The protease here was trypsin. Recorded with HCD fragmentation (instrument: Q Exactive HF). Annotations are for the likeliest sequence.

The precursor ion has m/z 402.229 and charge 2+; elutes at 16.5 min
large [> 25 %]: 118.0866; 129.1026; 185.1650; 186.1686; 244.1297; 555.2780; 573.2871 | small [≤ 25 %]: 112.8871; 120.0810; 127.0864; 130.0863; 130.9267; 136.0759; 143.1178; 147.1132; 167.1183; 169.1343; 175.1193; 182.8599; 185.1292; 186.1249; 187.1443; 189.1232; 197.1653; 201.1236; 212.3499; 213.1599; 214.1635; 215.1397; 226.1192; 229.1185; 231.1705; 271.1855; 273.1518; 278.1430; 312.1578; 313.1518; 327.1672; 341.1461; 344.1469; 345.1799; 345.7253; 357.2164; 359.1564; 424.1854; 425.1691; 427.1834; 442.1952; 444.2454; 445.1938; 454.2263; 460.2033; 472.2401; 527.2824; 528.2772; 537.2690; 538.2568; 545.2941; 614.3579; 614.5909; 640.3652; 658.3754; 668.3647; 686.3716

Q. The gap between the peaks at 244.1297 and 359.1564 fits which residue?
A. The separation is 115.0267, consistent with aspartate (D) at residue mass 115.0269.

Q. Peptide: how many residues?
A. The peptide has 7 residues.

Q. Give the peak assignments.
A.
118.0866: y1
231.1705: y2
244.1297: b2
359.1564: b3
472.2401: b4
573.2871: b5
686.3716: b6
213.1599: y2-H2O
226.1192: b2-H2O
341.1461: b3-H2O
454.2263: b4-H2O
555.2780: b5-H2O
278.1430: b5-H2O++
668.3647: b6-H2O
444.2454: a4
545.2941: a5
658.3754: a6
187.1443: int(LT-CO)
201.1236: int(DL-CO)
215.1397: int(LT)
229.1185: int(DL)
344.1469: int(DDL)
445.1938: int(DDLT)

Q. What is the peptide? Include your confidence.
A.
1) KDDLTIV (fairly confident, 95%)

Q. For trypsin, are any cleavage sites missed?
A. After K1; 1 in total.

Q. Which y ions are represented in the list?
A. y1 and y2.

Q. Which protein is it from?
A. Heat shock protein homolog SSE1 (SSE1, P32589), residues 530 to 536.

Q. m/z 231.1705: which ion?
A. The signal at m/z 231.1705 corresponds to y2, namely the last 2 residues (IV), charge 1+.